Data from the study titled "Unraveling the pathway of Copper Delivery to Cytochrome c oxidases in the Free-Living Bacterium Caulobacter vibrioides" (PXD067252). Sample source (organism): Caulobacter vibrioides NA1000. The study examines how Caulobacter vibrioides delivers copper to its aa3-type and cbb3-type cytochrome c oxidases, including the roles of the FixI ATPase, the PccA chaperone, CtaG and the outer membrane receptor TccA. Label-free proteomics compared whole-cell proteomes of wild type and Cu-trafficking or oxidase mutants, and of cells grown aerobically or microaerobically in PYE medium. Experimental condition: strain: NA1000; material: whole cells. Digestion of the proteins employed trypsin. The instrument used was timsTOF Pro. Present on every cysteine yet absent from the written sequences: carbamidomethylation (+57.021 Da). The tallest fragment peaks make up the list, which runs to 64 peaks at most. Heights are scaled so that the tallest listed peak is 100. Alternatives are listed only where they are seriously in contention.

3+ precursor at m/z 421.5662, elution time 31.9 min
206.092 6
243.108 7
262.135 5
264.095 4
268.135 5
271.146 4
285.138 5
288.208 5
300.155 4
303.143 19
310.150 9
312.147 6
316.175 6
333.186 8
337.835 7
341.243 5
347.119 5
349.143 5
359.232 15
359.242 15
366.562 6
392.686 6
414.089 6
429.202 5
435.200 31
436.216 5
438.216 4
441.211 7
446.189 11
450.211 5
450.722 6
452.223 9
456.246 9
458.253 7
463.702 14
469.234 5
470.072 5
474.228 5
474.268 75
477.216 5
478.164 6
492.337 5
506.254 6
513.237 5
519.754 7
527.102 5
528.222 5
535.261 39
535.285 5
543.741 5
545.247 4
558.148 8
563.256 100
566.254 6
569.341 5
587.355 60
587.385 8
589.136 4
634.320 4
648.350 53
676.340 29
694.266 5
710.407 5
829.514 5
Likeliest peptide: YRDQILDAIR (confidence 0.99)
Elemental formula: C55H91N17O17
Monoisotopic mass: 1261.6779 Da
Precursor mass error: -0.9 ppm
Intensity explained: 58%
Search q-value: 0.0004
Protein: Glycosyl hydrolase (CCNA_02102, A0A0H3C8Z0)
Residues: 245-254
Organism: Caulobacter vibrioides
Precursor neutral mass: 1261.677 Da
Fragment ions: 288.208 y2; 300.155 int(LDA); 303.143 b2-NH3; 359.242 y3; 435.200 b3; 474.268 y4; 535.261 a4; 545.247 b4-H2O; 563.256 b4; 569.341 y5-H2O; 587.355 y5; 648.350 a5; 676.340 b5